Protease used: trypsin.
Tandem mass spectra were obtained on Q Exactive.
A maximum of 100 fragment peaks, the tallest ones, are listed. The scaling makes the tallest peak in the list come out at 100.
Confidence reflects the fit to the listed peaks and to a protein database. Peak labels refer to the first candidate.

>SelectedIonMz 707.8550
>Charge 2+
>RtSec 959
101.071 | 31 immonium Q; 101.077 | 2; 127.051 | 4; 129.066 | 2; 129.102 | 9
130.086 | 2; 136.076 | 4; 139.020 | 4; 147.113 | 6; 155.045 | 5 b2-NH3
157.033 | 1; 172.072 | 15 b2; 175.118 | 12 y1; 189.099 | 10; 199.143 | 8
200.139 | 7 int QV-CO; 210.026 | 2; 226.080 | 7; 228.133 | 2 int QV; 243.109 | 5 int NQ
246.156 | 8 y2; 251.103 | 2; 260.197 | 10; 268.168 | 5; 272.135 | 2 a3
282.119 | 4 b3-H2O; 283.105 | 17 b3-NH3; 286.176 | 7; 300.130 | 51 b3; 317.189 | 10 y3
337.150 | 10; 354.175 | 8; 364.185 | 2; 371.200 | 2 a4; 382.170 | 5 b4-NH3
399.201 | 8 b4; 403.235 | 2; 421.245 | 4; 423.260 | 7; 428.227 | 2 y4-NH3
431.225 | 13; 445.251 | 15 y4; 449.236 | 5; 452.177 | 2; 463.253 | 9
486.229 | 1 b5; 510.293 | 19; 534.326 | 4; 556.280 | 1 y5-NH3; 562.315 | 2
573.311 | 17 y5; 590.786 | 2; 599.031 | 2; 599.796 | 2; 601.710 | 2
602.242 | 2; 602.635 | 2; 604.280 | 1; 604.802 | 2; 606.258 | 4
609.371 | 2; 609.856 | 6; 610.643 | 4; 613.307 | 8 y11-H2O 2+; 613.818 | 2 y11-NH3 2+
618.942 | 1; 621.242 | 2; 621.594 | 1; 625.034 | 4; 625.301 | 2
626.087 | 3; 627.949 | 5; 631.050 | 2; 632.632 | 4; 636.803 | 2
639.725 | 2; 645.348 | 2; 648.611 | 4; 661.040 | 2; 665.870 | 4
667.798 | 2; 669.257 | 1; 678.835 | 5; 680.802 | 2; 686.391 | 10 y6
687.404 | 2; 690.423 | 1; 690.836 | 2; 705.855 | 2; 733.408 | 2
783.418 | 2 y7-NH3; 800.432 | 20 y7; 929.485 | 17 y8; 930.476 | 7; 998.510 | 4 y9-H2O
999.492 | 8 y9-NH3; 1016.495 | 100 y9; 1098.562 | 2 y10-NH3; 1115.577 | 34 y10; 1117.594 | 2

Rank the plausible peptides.
GNQVSENLQQAAR (firm)

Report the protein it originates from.
Cortical fragment-lytic enzyme (sleL, P37531), residues 113 to 125 (shared; other genes: 1).

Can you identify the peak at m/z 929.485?
The signal at m/z 929.485 corresponds to y8, namely the last 8 residues (ENLQQAAR), charge 1+.